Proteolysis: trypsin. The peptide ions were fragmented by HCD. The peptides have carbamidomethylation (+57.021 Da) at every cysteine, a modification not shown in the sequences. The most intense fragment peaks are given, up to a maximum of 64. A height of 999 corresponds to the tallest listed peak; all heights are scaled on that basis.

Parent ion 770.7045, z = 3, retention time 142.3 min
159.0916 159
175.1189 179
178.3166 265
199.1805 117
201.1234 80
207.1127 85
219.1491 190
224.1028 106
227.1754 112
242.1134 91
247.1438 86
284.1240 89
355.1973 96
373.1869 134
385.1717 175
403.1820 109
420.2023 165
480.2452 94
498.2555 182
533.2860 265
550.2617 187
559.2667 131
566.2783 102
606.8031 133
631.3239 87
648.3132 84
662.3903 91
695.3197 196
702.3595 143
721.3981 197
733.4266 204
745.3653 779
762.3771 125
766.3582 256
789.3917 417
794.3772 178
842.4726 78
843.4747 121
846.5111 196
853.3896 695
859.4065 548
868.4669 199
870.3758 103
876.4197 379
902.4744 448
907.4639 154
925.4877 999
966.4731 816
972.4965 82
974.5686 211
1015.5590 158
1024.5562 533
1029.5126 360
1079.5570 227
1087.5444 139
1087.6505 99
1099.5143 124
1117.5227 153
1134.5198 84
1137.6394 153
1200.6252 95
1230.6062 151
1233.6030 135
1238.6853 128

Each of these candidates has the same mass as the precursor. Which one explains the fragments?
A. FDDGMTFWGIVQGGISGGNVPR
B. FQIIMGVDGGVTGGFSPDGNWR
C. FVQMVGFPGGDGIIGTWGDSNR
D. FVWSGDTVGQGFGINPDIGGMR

D, peptide FVWSGDTVGQGFGINPDIGGMR. Matching the b and y ions to the spectrum gives 1 for A, 1 for B, 3 for C and 12 for D.

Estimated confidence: 0.99
Ions assigned:
y1 175.1189
y4 420.2023
y5 533.2860
y6 648.3132
y7 745.3653
y7^2 373.1869
y8 859.4065
y9 972.4965
y10 1029.5126
y12 1233.6030
b2 247.1438
b11 1134.5198
b5-H2O 559.2667
a2 219.1491
Imm-W 159.0916
Apparently also in the isolation window: GQHVSEGVLSQTLQIAMLASLK (3+, m/z 770.76): y6 662.3903, y7 733.4266, b8 794.3772, y8 846.5111, b9 907.4639, y9 974.5686, y10 1087.6505